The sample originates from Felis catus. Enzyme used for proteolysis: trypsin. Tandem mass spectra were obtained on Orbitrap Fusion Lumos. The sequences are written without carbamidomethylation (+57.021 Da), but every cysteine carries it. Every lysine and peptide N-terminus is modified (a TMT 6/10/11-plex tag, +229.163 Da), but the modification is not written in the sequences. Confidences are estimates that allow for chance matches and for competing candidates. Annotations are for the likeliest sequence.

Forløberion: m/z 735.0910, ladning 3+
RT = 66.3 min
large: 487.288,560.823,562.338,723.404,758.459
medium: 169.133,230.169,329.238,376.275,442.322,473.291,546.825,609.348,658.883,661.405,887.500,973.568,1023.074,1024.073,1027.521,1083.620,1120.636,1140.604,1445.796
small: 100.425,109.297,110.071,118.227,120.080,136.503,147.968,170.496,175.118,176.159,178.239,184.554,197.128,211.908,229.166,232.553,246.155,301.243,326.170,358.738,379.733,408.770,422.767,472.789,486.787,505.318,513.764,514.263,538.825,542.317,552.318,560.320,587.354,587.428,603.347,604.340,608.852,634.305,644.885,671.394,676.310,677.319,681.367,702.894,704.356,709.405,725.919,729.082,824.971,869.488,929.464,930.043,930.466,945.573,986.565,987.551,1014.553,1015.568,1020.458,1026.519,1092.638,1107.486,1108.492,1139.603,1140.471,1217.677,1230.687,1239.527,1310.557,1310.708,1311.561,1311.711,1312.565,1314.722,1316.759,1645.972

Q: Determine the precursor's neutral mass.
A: 2202.251 Da, which is the difference m/z − 1.00728 multiplied by 3.

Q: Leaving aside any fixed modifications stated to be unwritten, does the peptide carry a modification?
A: No, none to report.

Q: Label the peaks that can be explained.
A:
376.28 y1 +K
505.32 y2 +E
562.34 y3 +G
661.41 y4 +V
758.46 y5 +P
379.73 y5++
887.50 y6 +E
986.57 y7 +V
1083.62 y8 +P
542.32 y8++
1230.69 y9 +F
587.43 b1 +K
358.74 b2++ +E
422.77 b3++ +Q
973.57 b4 +E
487.29 b4++
1120.64 b5 +F
560.82 b5++
609.35 b6++ +P
1316.76 b7 +V
658.88 b7++
1445.80 b8 +E
723.40 b8++
869.49 y6-H2O
945.57 a4
1092.64 a5
729.08 precursor-H2O+++
169.13 PV-CO internal
197.13 PV internal
326.17 PVE internal
120.08 immonium F
230.17 intact tag

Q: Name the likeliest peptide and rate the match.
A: KEQEFPVEPVGEK, probability 99%

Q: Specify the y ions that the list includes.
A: y1, y2, y3, y4, y5, y6, y7, y8 and y9.

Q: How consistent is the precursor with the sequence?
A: +0.3 ppm, based on a calculated m/z of 735.0908.